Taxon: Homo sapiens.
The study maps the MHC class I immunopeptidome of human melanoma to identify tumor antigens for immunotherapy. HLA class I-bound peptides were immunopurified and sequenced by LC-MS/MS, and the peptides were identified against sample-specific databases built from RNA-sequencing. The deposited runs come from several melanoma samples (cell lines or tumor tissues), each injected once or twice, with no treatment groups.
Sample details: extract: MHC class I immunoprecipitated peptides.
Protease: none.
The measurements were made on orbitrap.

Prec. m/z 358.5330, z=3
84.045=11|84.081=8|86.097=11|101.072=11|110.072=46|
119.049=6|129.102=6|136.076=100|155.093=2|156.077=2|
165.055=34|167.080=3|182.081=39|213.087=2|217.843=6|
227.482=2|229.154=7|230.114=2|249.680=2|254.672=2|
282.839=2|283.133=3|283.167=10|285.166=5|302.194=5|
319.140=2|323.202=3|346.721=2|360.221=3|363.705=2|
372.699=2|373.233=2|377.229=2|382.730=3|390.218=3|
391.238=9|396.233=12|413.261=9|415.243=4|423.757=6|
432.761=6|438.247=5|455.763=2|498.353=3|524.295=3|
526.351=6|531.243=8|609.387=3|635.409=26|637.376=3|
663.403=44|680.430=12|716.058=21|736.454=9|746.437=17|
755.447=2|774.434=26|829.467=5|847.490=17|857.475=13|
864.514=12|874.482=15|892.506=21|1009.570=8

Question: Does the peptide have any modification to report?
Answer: Negative.

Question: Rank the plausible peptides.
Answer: RQKIHQTY (0.99)

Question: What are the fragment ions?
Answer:
84.045: imm(Q-NH3)
84.081: imm(K-NH3)
86.097: imm(L/I)
101.072: imm(Q)
110.072: imm(H)
136.076: imm(Y)
182.081: y1
230.114: int. QT
254.672: b4-H2O(2+)
283.133: y2
285.166: b2
323.202: b5-H2O(2+)
396.233: b6(2+)
413.261: b3
438.247: b7-NH3(2+)
498.353: a4
526.351: b4
635.409: a5
663.403: b5
774.434: b6-NH3
864.514: a7
892.506: b7

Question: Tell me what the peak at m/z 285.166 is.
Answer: m/z 285.166 = b2; the first 2 residues (RQ), charge 1+.